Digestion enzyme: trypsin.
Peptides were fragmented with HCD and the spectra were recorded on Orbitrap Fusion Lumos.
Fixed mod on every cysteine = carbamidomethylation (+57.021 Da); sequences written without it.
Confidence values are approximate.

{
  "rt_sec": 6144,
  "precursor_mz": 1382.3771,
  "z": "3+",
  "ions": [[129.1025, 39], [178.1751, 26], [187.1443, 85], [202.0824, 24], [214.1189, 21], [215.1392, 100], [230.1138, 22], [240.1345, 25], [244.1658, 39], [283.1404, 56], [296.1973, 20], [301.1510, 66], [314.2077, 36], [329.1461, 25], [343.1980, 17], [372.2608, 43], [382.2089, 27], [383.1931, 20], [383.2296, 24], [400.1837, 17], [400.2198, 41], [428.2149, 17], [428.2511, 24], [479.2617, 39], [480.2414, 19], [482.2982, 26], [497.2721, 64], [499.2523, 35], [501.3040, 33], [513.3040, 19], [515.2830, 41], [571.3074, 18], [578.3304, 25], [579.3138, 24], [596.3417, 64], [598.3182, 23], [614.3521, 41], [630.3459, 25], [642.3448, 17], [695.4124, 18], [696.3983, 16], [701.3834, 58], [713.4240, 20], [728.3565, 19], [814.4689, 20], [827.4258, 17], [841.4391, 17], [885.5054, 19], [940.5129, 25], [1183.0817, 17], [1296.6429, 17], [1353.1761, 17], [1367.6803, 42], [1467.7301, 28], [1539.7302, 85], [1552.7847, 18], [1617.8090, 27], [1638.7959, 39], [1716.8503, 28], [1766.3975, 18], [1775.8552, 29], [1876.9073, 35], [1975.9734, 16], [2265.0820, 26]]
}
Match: TLVNSVVAQEAVTQIVEVGTMVTHVGDEN(-17.03)GQAAIAEEKPK
Chance of being right: 0.50
Runners-up: TLVNSVVAQEAVTQIVEVGTMVTHVGDENGQ(-17.03)AAIAEEKPK - 0.25
Too few site-determining ions to place the modification firmly.
Peak labels under the best match:
  244.1658 y2
  372.2608 y3
  501.3040 y4
  630.3459 y5
  701.3834 y6
  814.4689 y7
  885.5054 y8
  1367.6803 y13
  1539.7302 y15
  1638.7959 y16
  1775.8552 y17
  1876.9073 y18
  1975.9734 y19
  2265.0820 y22
  1296.6429 y25++
  1353.1761 y26++
  1467.7301 y28++
  1552.7847 y30++
  1716.8503 y33++
  1766.3975 y34++
  215.1392 b2
  314.2077 b3
  428.2511 b4
  515.2830 b5
  614.3521 b6
  713.4240 b7
  129.1025 y1-H2O
  296.1973 b3-H2O
  497.2721 b5-H2O
  596.3417 b6-H2O
  695.4124 b7-H2O
  696.3983 b7-NH3
  187.1443 a2
  202.0824 internal-NS
  214.1189 internal-VN
  230.1138 internal-TQ
  283.1404 internal-VNS-H2O
  301.1510 internal-VNS
  329.1461 internal-AQE
  343.1980 internal-TQI
  400.1837 internal-AQEA
  400.2198 internal-VNSV
  428.2149 internal-VAQE